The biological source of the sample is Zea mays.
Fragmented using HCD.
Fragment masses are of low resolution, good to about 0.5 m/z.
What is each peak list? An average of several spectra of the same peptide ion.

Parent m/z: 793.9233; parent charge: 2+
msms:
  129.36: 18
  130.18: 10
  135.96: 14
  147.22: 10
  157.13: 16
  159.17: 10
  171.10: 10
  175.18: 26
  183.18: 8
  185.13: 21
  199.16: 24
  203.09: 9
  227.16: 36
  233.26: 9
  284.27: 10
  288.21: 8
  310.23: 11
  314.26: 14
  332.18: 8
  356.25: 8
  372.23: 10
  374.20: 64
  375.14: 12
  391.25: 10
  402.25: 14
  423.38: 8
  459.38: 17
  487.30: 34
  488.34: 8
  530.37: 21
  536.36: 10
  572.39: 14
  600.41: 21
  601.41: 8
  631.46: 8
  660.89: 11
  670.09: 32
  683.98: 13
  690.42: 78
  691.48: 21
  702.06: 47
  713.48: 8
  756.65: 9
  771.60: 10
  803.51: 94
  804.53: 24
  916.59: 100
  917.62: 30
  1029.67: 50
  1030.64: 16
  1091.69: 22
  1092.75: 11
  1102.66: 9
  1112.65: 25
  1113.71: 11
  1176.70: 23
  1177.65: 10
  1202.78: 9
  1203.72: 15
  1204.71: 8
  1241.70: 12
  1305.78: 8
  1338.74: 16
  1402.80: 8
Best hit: ALPEM[Oxidation]ILIC[Carbamidomethyl]QNLR
P(correct): 0.99
Molecular formula: C68H119N19O20S2; Intensity explained: 48%; Order not fixed by the main ion series: A1-L2, Q10-N11
Peaks accounted for: 157.13 a2 or y1-H2O, 175.18 y1, 185.13 b2, 288.21 y2, 402.25 y3 or y6++, 530.37 y4, 690.42 y5, 691.48 y5 isotope, 702.06 y11++, 803.51 y6, 804.53 y6 isotope, 916.59 y7, 917.62 y7 isotope, 1029.67 y8, 1030.64 y8 isotope, 1176.70 y9, 1177.65 y9 isotope, 1305.78 y10, 1402.80 y11